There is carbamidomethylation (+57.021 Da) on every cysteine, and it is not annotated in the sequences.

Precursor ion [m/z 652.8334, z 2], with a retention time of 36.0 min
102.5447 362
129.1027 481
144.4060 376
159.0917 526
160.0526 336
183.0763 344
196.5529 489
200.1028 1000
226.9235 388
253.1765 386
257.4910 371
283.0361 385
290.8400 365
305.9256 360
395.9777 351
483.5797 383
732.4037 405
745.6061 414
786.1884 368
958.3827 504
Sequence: AQTSGQSAQIWK, low, 60%
Measured neutral mass: 1303.652 Da
Peaks accounted for:
102.5447 362 = n/a
129.1027 481 = y1-H2O
144.4060 376 = n/a
159.0917 526 = imm W
160.0526 336 = n/a
183.0763 344 = b2-NH3
196.5529 489 = n/a
200.1028 1000 = b2
226.9235 388 = n/a
253.1765 386 = n/a
257.4910 371 = n/a
283.0361 385 = n/a
290.8400 365 = n/a
305.9256 360 = n/a
395.9777 351 = n/a
483.5797 383 = n/a
732.4037 405 = y6
745.6061 414 = n/a
786.1884 368 = n/a
958.3827 504 = n/a

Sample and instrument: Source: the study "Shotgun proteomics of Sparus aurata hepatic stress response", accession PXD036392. Species sampled: Sparus aurata. The sample: material: liver; trial: overcrowding; time: 54 days. The sample was digested using trypsin. The instrument used was Q Exactive.